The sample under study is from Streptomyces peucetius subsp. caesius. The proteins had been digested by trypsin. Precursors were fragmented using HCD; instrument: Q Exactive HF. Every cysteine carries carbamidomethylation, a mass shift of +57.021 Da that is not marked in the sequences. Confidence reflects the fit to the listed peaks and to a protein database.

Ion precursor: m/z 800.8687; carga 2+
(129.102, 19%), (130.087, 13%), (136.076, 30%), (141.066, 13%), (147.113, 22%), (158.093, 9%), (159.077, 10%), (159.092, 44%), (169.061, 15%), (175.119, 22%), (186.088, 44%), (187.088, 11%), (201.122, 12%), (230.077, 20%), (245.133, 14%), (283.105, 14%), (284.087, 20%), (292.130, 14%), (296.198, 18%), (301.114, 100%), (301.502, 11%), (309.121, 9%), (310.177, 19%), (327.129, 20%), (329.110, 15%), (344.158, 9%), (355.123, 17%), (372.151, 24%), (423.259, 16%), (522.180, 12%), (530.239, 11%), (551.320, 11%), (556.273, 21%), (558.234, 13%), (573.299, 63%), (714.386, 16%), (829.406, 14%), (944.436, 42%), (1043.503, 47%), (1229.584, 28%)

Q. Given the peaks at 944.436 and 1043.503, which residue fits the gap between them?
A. The residue mass of valine (V) is 99.068, which matches the gap of 99.067.

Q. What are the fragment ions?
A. 147.113 -> y1 +K; 310.177 -> y2 +Y; 423.259 -> y3 +L; 551.320 -> y4 +Q; 714.386 -> y5 +Y; 829.406 -> y6 +D; 944.436 -> y7 +D; 1043.503 -> y8 +V; 1229.584 -> y9 +W; 186.088 -> b2 +AN; 301.114 -> b3 +D; 372.151 -> b4 +A; 558.234 -> b5 +W; 129.102 -> y1-H2O; 130.087 -> y1-NH3; 169.061 -> b2-NH3; 283.105 -> b3-H2O; 284.087 -> b3-NH3; 355.123 -> b4-NH3; 158.093 -> a2; 344.158 -> a4; 530.239 -> a5; 230.077 -> int. ND; 292.130 -> int. YQ; 522.180 -> int. DDYQ; 136.076 -> immonium Y; 159.092 -> immonium W

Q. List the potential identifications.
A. ANDAWVDDYQLYK, 0.99

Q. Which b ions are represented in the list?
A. b2, b3, b4 and b5.

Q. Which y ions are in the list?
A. y1, y2, y3, y4, y5, y6, y7, y8 and y9.

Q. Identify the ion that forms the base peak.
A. The ion b3 accounts for m/z 301.114: the first 3 residues (AND), charge 1+.